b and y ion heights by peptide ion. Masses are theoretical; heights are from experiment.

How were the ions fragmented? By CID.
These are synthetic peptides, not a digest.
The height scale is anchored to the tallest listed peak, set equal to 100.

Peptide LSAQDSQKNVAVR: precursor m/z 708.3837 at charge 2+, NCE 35
201.123 1 b2
272.160 1 b3
274.187 6 y2
345.224 23 y3
400.219 5 b4
444.293 18 y4
451.264 7 y8(2+)
486.741 1 b9(2+)
508.778 8 y9(2+)
515.246 11 b5
536.275 1 b10(2+)
558.336 51 y5
571.794 1 b11(2+)
572.807 20 y10(2+)
602.278 2 b6
608.326 100 y11(2+)
621.328 1 b12(2+)
651.842 77 y12(2+)
686.431 41 y6
730.337 4 b7
814.489 21 y7
858.432 6 b8
901.521 71 y8
972.474 5 b9
1016.548 60 y9
1071.543 15 b10
1142.580 5 b11
1144.607 10 y10
1215.644 5 y11
1241.648 12 b12
1302.676 1 y12

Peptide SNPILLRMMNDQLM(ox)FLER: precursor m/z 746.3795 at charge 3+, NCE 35
202.082 1 b2
299.135 1 b3
304.162 5 y2
356.178 1 y5(2+)
397.748 1 b7(2+)
412.219 6 b4
417.246 3 y3
463.268 2 b8(2+)
476.750 3 y7(2+)
525.303 6 b5
528.788 6 b9(2+)
534.263 5 y8(2+)
564.314 9 y4
585.810 4 b10(2+)
591.285 9 y9(2+)
638.387 7 b6
643.323 3 b11(2+)
707.352 12 b12(2+)
711.349 22 y5
722.325 9 y11(2+)
763.895 7 b13(2+)
794.488 9 b7
800.376 20 y12(2+)
824.433 11 y6
837.412 9 b14(2+)
856.918 36 y13(2+)
910.946 5 b15(2+)
913.460 35 y14(2+)
925.529 4 b8
952.492 5 y7
967.488 22 b16(2+)
1018.528 100 y16(2+)
1032.010 10 b17(2+)
1056.569 6 b9
1067.519 5 y8
1075.550 1 y17(2+)
1170.612 2 b10
1181.562 8 y9
1285.639 1 b11
1413.698 1 b12

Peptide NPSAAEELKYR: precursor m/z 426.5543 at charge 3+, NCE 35
175.119 1 y1
212.103 17 b2
290.184 32 y4(2+)
299.135 2 b3
338.182 2 y2
354.706 12 y5(2+)
370.172 2 b4
441.209 1 b5
454.745 44 y7(2+)
466.277 2 y3
490.264 67 y8(2+)
533.780 100 y9(2+)
552.272 1 b10(2+)
570.252 1 b6
579.361 1 y4
582.306 39 y10(2+)
699.294 3 b7
708.404 1 y5
812.378 1 b8
837.446 1 y6

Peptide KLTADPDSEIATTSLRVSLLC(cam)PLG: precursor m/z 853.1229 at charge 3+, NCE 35
242.186 1 b2
286.176 4 y3
343.234 1 b3
371.193 5 b7(2+)
414.271 1 b4
446.207 18 y4
479.230 1 b9(2+)
529.298 1 b5
559.291 3 y5
564.334 1 y10(2+)
571.290 1 b11(2+)
626.351 1 b6
658.374 1 y12(2+)
672.338 5 b13(2+)
672.375 5 y6
715.854 2 b14(2+)
741.378 2 b7
744.416 2 y14(2+)
759.407 6 y7
772.396 2 b15(2+)
828.410 10 b8
858.475 1 y8
865.479 1 y16(2+)
899.981 11 b17(2+)
908.995 1 y17(2+)
943.497 20 b18(2+)
957.452 1 b9
966.509 1 y18(2+)
1000.039 23 b19(2+)
1014.576 1 y9
1015.035 1 y19(2+)
1056.581 100 b20(2+)
1070.536 1 b10
1072.549 1 y20(2+)
1108.067 1 y21(2+)
1127.661 2 y10
1136.596 36 b21(2+)
1141.573 1 b11
1158.591 1 y22(2+)
1214.693 1 y11
1241.665 1 b23(2+)
1242.621 1 b12
1315.740 1 y12
1343.669 1 b13
1430.701 1 b14
1487.825 1 y14

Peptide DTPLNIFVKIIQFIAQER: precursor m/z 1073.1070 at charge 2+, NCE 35
304.162 1 y2
314.135 1 b3
427.219 3 b4
432.220 9 y3
503.257 23 y4
541.262 6 b5
559.322 1 y9(2+)
571.334 1 b10(2+)
616.341 14 y5
623.369 2 y10(2+)
654.346 19 b6
672.904 3 y11(2+)
746.438 5 y12(2+)
763.410 32 y6
765.440 2 b13(2+)
801.414 11 b7
802.980 8 y13(2+)
821.982 1 b14(2+)
857.501 2 b15(2+)
891.468 53 y7
900.483 23 b8
916.543 2 y15(2+)
921.530 1 b16(2+)
986.051 2 b17(2+)
1004.552 92 y8
1028.578 7 b9
1117.636 100 y9
1141.662 28 b10
1245.731 90 y10
1254.746 13 b11
1344.800 50 y11
1382.804 6 b12
1491.868 86 y12
1529.873 3 b13
1604.952 13 y13
1642.957 6 b14
1713.994 2 b15
1718.995 7 y14
1832.079 1 y15
1842.052 1 b16
1929.132 1 y16
1971.095 3 b17

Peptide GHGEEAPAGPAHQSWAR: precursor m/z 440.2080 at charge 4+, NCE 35
126.558 1 b3(2+)
175.119 1 y1
191.079 1 b4(2+)
195.088 1 b2
246.156 1 y2
252.109 1 b3
255.601 1 b5(2+)
260.137 1 y4(2+)
262.133 1 y6(3+)
291.119 7 b6(2+)
318.163 1 y8(3+)
324.167 1 y5(2+)
337.170 2 y9(3+)
339.646 7 b7(2+)
360.849 1 y10(3+)
371.169 1 b12(3+)
375.164 6 b8(2+)
381.152 1 b4
392.696 1 y6(2+)
393.200 100 y11(3+)
403.675 7 b9(2+)
413.855 1 b13(3+)
416.879 2 y12(3+)
428.215 1 y7(2+)
432.235 1 y3
442.866 1 b14(3+)
452.201 1 b10(2+)
476.741 7 y8(2+)
505.252 9 y9(2+)
510.194 1 b5
519.267 1 y4
521.915 1 y15(3+)
528.571 1 b16(3+)
540.770 11 y10(2+)
556.249 1 b12(2+)
567.601 1 y16(3+)
581.231 25 b6
589.297 33 y11(2+)
620.279 1 b13(2+)
624.815 1 y12(2+)
647.326 1 y5
663.795 1 b14(2+)
678.284 1 b7
689.337 1 y13(2+)
749.321 1 b8
782.369 1 y15(2+)
784.385 1 y6
806.343 1 b9
952.475 1 y8